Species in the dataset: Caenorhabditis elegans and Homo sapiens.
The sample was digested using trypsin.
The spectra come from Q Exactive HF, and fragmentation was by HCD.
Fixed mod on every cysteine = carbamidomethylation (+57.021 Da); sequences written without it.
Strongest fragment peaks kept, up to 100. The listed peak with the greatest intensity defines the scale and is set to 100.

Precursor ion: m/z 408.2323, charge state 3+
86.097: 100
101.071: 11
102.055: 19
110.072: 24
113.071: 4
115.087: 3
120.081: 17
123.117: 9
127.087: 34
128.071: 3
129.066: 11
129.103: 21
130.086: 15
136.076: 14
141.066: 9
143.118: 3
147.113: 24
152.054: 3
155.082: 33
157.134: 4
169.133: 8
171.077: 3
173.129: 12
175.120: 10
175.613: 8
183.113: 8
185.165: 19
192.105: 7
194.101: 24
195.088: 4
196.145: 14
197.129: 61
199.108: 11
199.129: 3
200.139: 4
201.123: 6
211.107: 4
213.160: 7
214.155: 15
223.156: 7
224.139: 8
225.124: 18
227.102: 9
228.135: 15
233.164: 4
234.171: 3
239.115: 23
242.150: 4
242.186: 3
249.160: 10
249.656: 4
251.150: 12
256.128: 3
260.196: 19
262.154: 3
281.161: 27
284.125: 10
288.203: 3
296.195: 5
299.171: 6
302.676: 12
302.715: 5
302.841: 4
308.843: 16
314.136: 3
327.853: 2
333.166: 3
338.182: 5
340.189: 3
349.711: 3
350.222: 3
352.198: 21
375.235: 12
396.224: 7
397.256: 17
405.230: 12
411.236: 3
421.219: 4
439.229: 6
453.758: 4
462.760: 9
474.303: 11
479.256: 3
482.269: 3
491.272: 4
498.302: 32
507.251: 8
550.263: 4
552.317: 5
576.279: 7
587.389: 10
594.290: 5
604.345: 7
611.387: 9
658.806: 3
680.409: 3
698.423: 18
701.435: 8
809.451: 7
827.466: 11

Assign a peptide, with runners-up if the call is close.
QLGPESLTHLK
Est. probability: 99%
Not ruled out: none in contention

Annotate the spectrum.
immonium L/I (86.097); y4 (498.302); b3-H2O (281.161); y1 (147.113); immonium H (110.072); int LTH (352.198); y1-H2O (129.103); immonium E (102.055); y2 (260.196); y6 (698.423); b2-NH3 (225.124); y3 (397.256); y8+++ (308.843); a2 (214.155); y1-NH3 (130.086); y7-H2O++ (405.230); a1 (101.071); y7 (827.466); int GPE (284.125); y8++ (462.760); y5 (611.387); b5-H2O (507.251); b2-H2O (224.139); b4 (396.224); y7-H2O (809.451); int SLTH (439.229); b3 (299.171); b6-H2O (594.290); b2 (242.150); y4++ (249.656); y9++ (491.272); y8-H2O++ (453.758); y3++ (199.129); int PES (314.136); y9-H2O++ (482.269); y6++ (349.711); y2-H2O (242.186); y6-H2O (680.409); y9+++ (327.853)